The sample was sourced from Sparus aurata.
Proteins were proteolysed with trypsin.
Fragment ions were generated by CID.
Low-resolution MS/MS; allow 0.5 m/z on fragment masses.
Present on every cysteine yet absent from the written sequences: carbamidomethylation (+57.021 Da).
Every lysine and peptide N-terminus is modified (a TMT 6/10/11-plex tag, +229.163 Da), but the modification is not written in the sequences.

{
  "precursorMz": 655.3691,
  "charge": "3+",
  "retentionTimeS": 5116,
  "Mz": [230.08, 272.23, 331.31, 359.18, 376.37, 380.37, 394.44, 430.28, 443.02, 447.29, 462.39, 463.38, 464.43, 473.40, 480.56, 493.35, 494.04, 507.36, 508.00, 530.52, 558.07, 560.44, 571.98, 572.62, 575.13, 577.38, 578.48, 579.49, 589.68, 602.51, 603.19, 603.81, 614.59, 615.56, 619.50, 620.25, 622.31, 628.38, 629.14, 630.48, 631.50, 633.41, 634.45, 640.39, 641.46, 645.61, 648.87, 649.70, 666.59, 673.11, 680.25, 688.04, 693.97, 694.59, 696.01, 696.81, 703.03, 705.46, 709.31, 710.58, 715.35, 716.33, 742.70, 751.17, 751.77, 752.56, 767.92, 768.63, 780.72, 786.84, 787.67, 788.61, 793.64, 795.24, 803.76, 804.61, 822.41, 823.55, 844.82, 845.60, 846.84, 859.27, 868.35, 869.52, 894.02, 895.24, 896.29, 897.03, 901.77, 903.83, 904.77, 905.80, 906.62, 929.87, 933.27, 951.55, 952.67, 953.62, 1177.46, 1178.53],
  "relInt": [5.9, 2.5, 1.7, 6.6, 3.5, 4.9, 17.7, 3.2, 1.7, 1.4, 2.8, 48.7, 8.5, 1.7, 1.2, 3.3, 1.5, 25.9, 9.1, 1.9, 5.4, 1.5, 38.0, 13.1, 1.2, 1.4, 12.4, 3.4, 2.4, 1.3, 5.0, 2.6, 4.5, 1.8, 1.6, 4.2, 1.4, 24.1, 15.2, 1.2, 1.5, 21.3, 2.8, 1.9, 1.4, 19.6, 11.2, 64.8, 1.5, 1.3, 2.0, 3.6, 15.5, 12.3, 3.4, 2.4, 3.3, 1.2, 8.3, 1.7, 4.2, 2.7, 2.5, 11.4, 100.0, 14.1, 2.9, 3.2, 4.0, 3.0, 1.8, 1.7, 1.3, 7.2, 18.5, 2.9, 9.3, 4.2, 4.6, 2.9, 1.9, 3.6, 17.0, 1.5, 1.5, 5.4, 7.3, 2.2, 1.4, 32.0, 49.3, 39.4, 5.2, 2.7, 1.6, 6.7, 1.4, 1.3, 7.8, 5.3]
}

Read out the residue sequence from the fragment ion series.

Converting the precursor at m/z 655.3691 (3+) to neutral mass gives 1963.085 Da.

Starting from water plus a proton (19.018), the y series reads from the C-terminus:
y1 376.37: +357.35 = K(+229.16)
y2 463.38: +87.01 = S
y3 578.48: +115.10 = D
y4 709.31: +130.83 = M
y5 822.41: +113.10 = L/I
y6 951.55: +129.14 = E
Intact peptide (MH+) less the final y ion: 1012.54 = a gap, not read here

For the b series, read from the N-terminus and start from a proton (1.007):
b1 359.18: +358.17 = E with the terminal +229.16
b2 430.28: +71.10 = A

Between the cleavages of b 430.28 and y 951.55, by the precursor mass: 583.27 = a gap, not read here

From these steps alone: EA<583.27>ELMDSK. I and L are not distinguished.

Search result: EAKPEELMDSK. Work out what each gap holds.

583.27 = K(tmt)PE (calculated 583.353)
Its calculated mass is 1963.090 Da, and the precursor gives 1963.085.

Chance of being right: 99%
Fragment annotation: [(751.77, "b9++"), (649.70, "p-H2O+++"), (463.38, "y2+"), (571.98, "b6++"), (507.36, "b5++"), (628.38, "b7++"), (803.76, "y10++"), (394.44, "b3++"), (693.97, "b8++"), (578.48, "y3+"), (822.41, "y5+"), (464.43, "y2+ M+1"), (709.31, "y4+"), (951.55, "y6+"), (359.18, "b1+"), (823.55, "y5+ M+1"), (376.37, "y1+"), (579.49, "y3+ M+1"), (430.28, "b2+"), (767.92, "y9++"), (952.67, "y6+ M+1")]